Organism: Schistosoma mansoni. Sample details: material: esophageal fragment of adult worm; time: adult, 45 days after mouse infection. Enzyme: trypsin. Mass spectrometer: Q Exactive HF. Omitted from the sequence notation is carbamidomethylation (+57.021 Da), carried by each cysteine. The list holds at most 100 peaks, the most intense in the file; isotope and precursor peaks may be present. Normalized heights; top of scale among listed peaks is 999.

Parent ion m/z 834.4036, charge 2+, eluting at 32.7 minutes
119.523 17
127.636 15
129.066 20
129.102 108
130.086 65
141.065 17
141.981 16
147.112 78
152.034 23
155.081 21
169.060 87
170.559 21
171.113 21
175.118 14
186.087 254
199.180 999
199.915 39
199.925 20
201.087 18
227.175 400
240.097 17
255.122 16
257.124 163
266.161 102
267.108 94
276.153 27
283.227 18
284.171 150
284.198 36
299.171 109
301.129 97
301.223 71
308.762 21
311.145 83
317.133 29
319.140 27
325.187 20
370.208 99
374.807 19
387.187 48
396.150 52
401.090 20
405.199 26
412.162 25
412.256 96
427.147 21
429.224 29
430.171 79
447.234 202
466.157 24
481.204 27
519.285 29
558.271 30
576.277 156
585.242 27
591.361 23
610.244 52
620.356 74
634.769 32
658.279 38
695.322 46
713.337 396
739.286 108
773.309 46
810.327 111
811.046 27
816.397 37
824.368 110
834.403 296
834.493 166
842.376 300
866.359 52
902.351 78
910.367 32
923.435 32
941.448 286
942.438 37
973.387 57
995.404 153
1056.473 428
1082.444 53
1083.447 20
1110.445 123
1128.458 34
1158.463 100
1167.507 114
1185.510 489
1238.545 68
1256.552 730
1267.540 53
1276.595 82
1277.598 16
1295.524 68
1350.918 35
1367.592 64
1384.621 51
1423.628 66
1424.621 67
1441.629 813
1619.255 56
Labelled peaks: 147.112 y1 | 284.171 y2 | 447.234 y3 | 576.277 y4 | 713.337 y5 | 842.376 y6 | 941.448 y7 | 1056.473 y8 | 1185.510 y9 | 1256.552 y10 | 1441.629 y12 | 227.175 b2 | 284.198 b3 | 412.256 b4 | 1384.621 b12 | 129.102 y1-H2O | 130.086 y1-NH3 | 266.161 y2-H2O | 429.224 y3-H2O | 558.271 y4-H2O | 695.322 y5-H2O | 824.368 y6-H2O | 923.435 y7-H2O | 1167.507 y9-H2O | 1238.545 y10-H2O | 1423.628 y12-H2O | 1424.621 y12-NH3 | 199.180 a2 | 834.403 parent^2 | 171.113 internal-IG | 186.087 internal-GQ | 201.087 internal-AE | 257.124 internal-GQA | 267.108 internal-EH | 299.171 internal-IGQ | 301.129 internal-YH | 370.208 internal-IGQA | 396.150 internal-EHE | 412.162 internal-HEY-H2O | 430.171 internal-HEY | 481.204 internal-DVEH
Leading candidate: LIGQAEDVEHEYHK
Conf.: 99%
Other candidates: n/a
Elemental formula: C73H110N20O25; Calculated monoisotopic mass: 1666.7951 Da; Intensity explained: 74%; Cleavages seen: 12 of 13; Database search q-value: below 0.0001; Observed mass: 1666.793 Da; Order not fixed by the main ion series: none